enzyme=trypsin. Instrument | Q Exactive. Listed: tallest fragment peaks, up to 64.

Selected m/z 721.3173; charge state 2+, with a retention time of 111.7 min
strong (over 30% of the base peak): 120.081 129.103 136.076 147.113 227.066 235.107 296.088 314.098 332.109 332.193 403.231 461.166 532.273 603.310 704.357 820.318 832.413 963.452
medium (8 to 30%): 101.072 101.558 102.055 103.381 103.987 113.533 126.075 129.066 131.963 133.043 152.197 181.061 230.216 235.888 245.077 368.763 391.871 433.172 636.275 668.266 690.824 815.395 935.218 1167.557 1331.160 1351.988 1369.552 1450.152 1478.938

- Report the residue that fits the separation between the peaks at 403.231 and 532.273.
  Taking the difference yields 129.042, in agreement with glutamate (E), residue mass 129.043.

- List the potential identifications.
  EDSFMQTAEAGQK
Estimated confidence: high

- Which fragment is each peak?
  - 147.113: y1
- 332.193: y3
- 403.231: y4
- 532.273: y5
- 603.310: y6
- 704.357: y7
- 832.413: y8
- 963.452: y9
- 245.077: b2
- 332.109: b3
- 129.103: y1-H2O
- 815.395: y8-NH3
- 227.066: b2-H2O
- 314.098: b3-H2O
- 461.166: b4-H2O
- 102.055: a1
- 129.066: AG internal
- 235.107: SF internal
- 101.072: imm(Q)
- 120.081: imm(F)

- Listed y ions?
  y1, y3, y4, y5, y6, y7, y8 and y9.

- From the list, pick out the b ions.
  b2 and b3.

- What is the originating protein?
  BMA-SPC-1 (Bma-spc-1, A0A0H5S2L4), residues 431 to 443.

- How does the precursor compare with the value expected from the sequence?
  Since the calculated m/z is 721.3168, the error works out to +0.7 ppm.